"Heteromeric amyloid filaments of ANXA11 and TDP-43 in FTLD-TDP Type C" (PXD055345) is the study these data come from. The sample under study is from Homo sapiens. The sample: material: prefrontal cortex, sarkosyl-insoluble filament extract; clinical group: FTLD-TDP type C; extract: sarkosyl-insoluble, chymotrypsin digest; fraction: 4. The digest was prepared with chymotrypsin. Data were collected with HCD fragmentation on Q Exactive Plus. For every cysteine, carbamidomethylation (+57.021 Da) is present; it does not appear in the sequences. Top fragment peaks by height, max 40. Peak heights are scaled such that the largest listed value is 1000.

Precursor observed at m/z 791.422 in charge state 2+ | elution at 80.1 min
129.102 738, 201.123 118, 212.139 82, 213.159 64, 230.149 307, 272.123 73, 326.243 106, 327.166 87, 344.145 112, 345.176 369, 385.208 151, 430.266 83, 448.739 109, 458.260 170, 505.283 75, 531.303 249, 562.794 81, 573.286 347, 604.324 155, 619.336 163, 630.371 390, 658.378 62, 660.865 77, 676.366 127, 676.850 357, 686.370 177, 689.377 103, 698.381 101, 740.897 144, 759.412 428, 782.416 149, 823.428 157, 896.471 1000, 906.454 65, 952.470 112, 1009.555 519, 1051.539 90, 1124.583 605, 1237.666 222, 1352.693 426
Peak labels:
531.30  y4
630.37  y5
759.41  y6
896.47  y7
448.74  y7^2
1009.56  y8
505.28  y8^2
1124.58  y9
562.79  y9^2
1237.67  y10
619.34  y10^2
1352.69  y11
676.85  y11^2
740.90  y12^2
230.15  b2
345.18  b3
458.26  b4
573.29  b5
686.37  b6
823.43  b7
952.47  b8
1051.54  b9
604.32  b10^2
660.87  b11^2
689.38  b12^2
212.14  b2-H2O
327.17  b3-H2O
430.27  a4
658.38  a6
782.42  p-H2O^2
344.15  internal DID
Interpretation: TKDIDIHEVRIGW
Certainty: very high
Elemental formula: C71H112N20O21
Monoisotopic mass: 1580.8311 Da
Matched intensity: 83%
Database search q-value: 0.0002
Organism: Homo sapiens
Stretches of unproven order: none